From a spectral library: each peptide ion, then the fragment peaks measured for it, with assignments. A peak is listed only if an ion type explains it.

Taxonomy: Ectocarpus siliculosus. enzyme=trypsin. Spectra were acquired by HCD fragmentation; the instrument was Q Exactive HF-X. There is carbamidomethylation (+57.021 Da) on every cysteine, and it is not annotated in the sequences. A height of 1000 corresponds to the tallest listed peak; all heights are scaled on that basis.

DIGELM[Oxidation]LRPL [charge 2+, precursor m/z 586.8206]
1. 86.097   256 = imm(L/I)
2. 102.056   32 = imm(E)
3. 159.077   35 = int. GE-CO
4. 187.071   85 = int. GE
5. 201.124   1000 = a2
6. 229.119   205 = b2
7. 229.155   187 = y2
8. 286.140   84 = b3
9. 300.155   38 = int. IGE
10. 379.733   42 = y6^2+
11. 385.256   75 = y3
12. 415.181   36 = b4
13. 498.341   92 = y4
14. 530.308   35 = int. LM[Oxidation]LR
15. 645.377   104 = y5
16. 694.463   68 = y6-CH4SO
17. 758.461   145 = y6
18. 880.523   216 = y8-CH4SO
19. 944.521   317 = y8
Confidence in the match: high